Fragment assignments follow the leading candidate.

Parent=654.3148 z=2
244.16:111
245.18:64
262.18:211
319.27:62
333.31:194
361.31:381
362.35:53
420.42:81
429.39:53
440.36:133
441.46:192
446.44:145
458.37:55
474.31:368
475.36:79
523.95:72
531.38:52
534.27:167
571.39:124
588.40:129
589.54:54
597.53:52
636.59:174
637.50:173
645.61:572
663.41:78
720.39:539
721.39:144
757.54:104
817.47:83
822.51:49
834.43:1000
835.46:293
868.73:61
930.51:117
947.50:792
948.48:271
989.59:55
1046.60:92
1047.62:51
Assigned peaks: 244.16 b3-H2O or y2-H2O | 262.18 y2 or b3 | 319.27 y3 | 333.31 a4 | 361.31 b4 | 362.35 b4 iso1 | 420.42 y4 | 446.44 a5 | 474.31 b5 | 475.36 b5 iso1 | 523.95 y10(2+) | 534.27 y5 | 571.39 b6-NH3 | 588.40 b6 | 589.54 b6 iso1 | 597.53 y11(2+) | 645.61 parent-H2O(2+) | 663.41 y6 | 720.39 y7 | 721.39 y7 iso1 | 817.47 y8-NH3 | 834.43 y8 | 835.46 y8 iso1 | 930.51 y9-NH3 | 947.50 y9 | 948.48 y9 iso1 | 989.59 b10 | 1046.60 y10 or b11
Best match: GGFVINGENTGDK, probability 99%
Mods: none | Molecular formula: C55H86N16O21 | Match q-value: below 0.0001 | Neutral mass: 1306.615 Da | Order not fixed by the main ion series: G11-K13

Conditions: Species in the dataset: Bathymodiolus thermophilus and Bathymodiolus azoricus. The digesting enzyme was trypsin. Fragment tolerance: 0.5 m/z.